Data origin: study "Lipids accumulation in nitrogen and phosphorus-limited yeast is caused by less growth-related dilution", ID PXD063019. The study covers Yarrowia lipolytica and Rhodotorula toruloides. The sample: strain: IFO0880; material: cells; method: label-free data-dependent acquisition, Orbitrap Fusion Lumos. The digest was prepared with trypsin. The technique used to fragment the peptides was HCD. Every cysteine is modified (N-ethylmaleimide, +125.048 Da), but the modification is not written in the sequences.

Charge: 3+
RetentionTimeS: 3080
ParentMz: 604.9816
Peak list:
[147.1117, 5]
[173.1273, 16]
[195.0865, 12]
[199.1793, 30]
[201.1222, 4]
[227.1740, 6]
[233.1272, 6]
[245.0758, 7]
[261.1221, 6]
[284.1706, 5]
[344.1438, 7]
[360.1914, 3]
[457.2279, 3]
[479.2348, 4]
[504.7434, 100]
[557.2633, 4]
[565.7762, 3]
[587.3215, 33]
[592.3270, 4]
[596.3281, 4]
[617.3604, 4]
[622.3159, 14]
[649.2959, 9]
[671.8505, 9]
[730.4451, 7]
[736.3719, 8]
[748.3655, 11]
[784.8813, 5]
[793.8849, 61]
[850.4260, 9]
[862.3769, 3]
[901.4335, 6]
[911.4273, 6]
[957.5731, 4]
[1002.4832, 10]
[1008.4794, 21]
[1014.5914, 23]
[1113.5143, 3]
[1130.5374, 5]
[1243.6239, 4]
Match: LIDEVLQTGHDGSSTIK
Confidence: secure, 99%
Chemical formula: C77H129N21O29
Calculated mass: 1811.9265 Da
Cleavages seen: 10 of 16
Peaks accounted for: 147.1117 [y1], 199.1793 [a2], 227.1740 [b2], 344.1438 [internal DEV], 457.2279 [internal IDEV], 557.2633 [y11-NH3^2+], 565.7762 [y11^2+], 592.3270 [y6], 622.3159 [y12^2+], 671.8505 [y13^2+], 736.3719 [y14^2+], 784.8813 [y15-H2O^2+], 793.8849 [y15^2+], 850.4260 [y16^2+], 901.4335 [y9], 1002.4832 [y10], 1113.5143 [y11-NH3], 1130.5374 [y11], 1243.6239 [y12]
Further peaks fit a co-eluting peptide: GHGNLITVLER/2 at m/z 604.84, with 195.0865 [b2], 479.2348 [b5], 617.3604 [y5], 730.4451 [y6], 957.5731 [y8], 1014.5914 [y9]